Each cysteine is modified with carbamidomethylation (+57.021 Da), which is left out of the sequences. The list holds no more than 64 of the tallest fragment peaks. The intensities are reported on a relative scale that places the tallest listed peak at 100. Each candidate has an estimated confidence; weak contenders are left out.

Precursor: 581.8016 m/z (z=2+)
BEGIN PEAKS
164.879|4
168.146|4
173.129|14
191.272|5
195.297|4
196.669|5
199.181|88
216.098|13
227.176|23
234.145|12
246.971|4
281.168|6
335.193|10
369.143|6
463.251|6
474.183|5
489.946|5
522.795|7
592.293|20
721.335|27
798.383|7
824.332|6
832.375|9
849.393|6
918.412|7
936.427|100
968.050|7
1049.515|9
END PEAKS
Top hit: LLSQEEQTSK [0.99]
Mods: none
Formula: C48H83N13O20
Theoretical neutral mass: 1161.5877 Da
Matched intensity: 80%
Cleavages seen: 8 of 9
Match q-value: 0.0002
Protein: Ras/Rap GTPase-activating protein SynGAP (Syngap1, F6SEU4)
Organism: Mus musculus
Precursor neutral mass: 1161.589 Da
Residues the ladder does not order: S9-K10
Peak annotations:
BEGIN PEAKS
164.879|4 <unknown>
168.146|4 <unknown>
173.129|14 <unknown>
191.272|5 <unknown>
195.297|4 <unknown>
196.669|5 <unknown>
199.181|88 <a2>
216.098|13 <internal SQ>
227.176|23 <b2>
234.145|12 <y2>
246.971|4 <unknown>
281.168|6 <unknown>
335.193|10 <y3>
369.143|6 <unknown>
463.251|6 <y4>
474.183|5 <internal SQEE>
489.946|5 <unknown>
522.795|7 <unknown>
592.293|20 <y5>
721.335|27 <y6>
798.383|7 <unknown>
824.332|6 <unknown>
832.375|9 <y7-NH3>
849.393|6 <y7>
918.412|7 <y8-H2O>
936.427|100 <y8>
968.050|7 <unknown>
1049.515|9 <y9>
END PEAKS

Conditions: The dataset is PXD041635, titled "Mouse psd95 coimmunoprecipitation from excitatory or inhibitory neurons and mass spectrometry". Sample source (organism): Mus musculus. Sample conditions: genotype: PSD95-GFP knock-in, Cre in vGAT inhibitory neurons; neuron type: inhibitory; extract: GFP nanobody pull-down of PSD95 complexes. The proteins had been digested by trypsin. How were the spectra acquired? On LTQ, using HCD.